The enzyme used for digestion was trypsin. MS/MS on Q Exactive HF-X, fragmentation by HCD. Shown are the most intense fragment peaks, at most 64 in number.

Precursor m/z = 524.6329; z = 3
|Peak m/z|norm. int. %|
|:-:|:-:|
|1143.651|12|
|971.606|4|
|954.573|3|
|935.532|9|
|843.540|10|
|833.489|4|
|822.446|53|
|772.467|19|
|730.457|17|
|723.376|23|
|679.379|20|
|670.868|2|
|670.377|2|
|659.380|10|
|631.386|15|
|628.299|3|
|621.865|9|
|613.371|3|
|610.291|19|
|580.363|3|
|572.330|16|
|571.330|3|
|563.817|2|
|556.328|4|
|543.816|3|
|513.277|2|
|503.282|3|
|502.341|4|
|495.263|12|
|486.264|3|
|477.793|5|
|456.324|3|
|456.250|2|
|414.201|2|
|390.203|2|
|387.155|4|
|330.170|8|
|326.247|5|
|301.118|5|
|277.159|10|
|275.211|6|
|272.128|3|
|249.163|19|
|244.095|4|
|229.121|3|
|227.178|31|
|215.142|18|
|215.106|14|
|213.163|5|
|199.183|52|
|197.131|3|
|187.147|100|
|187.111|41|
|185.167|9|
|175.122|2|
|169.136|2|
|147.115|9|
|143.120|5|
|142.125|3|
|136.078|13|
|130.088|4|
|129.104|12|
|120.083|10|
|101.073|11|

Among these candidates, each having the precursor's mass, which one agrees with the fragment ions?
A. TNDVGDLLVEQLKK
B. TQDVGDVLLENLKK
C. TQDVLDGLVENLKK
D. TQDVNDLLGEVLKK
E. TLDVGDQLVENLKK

Answer E: TLDVGDQLVENLKK.

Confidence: 99%
Annotated peaks:
187.15,a2
679.38,y12^2
215.14,b2
730.46,y6
572.33,y10^2
631.39,y5
129.10,y1-H2O
1143.65,y10
101.07,Imm-Q
843.54,y7
147.12,y1
621.87,y11^2
330.17,b3
275.21,y2
301.12,GDQ internal
477.79,y8-NH3^2
130.09,y1-NH3
502.34,y4
387.16,DVGD internal
971.61,y8
954.57,y8-NH3
272.13,DVG internal
486.26,b5
613.37,y5-H2O
197.13,b2-H2O
543.82,y9^2
414.20,GDQL internal
670.87,y12-NH3^2
456.25,DQLV internal
563.82,y10-NH3^2
670.38,y12-H2O^2
Probably mixed in: LIVIDGGFSK, 2+, precursor 524.81. Ions: b2 227.18, b3 326.25, y5 495.26, y6 610.29, y7 723.38, y8 822.45, y9 935.53